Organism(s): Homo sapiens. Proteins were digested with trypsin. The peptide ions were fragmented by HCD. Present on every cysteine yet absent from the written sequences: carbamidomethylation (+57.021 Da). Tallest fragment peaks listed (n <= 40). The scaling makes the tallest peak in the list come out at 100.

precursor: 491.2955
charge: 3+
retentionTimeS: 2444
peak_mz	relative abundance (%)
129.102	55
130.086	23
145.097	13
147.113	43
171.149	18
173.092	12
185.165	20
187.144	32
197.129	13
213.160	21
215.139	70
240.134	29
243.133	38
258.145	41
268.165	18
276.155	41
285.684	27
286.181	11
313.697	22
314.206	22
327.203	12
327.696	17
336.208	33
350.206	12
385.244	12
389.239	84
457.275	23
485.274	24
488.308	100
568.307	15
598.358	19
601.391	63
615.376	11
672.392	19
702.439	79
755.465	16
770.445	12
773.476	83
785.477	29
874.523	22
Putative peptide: LEKNLTATLVLEK
ID confidence: secure
Modified residues: none | Precursor mass error: -0.7 ppm | Explained intensity: 77% | Backbone bonds with an ion: 10 of 12 | Measured neutral mass: 1470.865 Da
Fragment ions: 129.10: y(1)-H2O; 130.09: y(1)-NH3; 145.10: TA-CO internal; 147.11: y(1); 173.09: TA internal; 185.17: LV-CO internal; 213.16: LV internal; 215.14: a(2); 243.13: b(2); 258.15: y(2)-H2O; 276.16: y(2); 314.21: TLV internal; 350.21: b(6)++; 385.24: ATLV internal; 389.24: y(3); 457.28: a(4); 485.27: b(4); 488.31: y(4); 598.36: b(5); 601.39: y(5); 615.38: y(11)++; 702.44: y(6); 755.47: y(7)-H2O; 770.45: b(7); 773.48: y(7); 874.52: y(8)